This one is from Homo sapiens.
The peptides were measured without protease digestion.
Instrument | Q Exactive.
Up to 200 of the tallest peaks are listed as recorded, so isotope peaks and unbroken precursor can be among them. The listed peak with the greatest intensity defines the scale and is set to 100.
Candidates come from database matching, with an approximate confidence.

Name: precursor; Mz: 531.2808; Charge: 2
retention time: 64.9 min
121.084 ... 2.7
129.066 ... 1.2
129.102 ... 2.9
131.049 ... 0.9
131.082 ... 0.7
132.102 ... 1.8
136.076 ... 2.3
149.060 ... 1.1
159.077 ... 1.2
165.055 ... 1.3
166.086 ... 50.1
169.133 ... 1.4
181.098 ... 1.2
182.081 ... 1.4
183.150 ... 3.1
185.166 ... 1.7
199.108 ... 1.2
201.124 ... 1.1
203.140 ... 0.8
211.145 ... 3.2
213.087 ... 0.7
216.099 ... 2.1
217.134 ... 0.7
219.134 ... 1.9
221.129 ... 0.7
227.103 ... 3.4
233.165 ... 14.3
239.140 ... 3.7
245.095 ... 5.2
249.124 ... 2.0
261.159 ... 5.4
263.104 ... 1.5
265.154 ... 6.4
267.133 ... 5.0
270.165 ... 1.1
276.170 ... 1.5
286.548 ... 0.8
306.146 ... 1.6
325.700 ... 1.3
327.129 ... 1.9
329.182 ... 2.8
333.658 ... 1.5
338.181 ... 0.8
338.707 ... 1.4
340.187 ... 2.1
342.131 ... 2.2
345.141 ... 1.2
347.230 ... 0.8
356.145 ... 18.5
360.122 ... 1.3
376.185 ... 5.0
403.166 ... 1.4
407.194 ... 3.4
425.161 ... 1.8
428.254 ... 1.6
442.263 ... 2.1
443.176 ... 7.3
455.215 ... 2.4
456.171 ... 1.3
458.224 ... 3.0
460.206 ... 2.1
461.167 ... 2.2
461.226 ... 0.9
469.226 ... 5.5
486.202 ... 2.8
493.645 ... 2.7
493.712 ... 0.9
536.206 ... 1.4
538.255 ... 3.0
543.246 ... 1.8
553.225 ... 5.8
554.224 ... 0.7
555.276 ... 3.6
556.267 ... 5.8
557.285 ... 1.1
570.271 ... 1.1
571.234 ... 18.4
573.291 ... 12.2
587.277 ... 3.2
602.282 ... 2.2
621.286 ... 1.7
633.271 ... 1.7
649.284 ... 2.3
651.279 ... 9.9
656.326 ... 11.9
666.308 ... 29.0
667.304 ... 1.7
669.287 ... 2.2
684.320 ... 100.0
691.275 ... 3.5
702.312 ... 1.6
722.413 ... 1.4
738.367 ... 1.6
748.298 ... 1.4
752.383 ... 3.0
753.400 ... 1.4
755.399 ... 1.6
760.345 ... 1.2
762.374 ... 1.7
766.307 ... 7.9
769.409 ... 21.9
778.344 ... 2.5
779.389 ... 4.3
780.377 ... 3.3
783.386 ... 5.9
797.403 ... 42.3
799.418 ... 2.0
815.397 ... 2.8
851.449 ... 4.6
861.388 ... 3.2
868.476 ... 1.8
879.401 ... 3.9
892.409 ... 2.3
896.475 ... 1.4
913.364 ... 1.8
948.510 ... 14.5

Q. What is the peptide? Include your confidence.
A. {"IPEESQLVF": "very strong"}

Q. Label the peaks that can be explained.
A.
ion	m/z
b6	684.320
y1	166.086
b7	797.403
b6-H2O	666.308
a7	769.409
int. PEE	356.145
int. PEESQ	571.234
a6	656.326
int. PEES	443.176
y2	265.154
b5	556.267
b4	469.226
b7-H2O	779.389
int. PE	227.103
b7-NH3	780.377
b2	211.145
a2	183.150
b5-H2O	538.255
int. ESQL	458.224
int. SQL	329.182
int. SQ	216.099
b3	340.187
int. ESQ-H2O	327.129
a8	868.476
int. SQLV	428.254
b8	896.475
int. ESQ	345.141
int. PE-CO	199.108

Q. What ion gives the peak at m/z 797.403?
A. At m/z 797.403: b7, corresponding to the first 7 residues (IPEESQL), charge 1+.

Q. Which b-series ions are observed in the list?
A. b2, b3, b4, b5, b6, b7 and b8.

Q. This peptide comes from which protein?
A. U3 small nucleolar RNA-interacting protein 2 (RRP9, O43818), residues 312 to 320.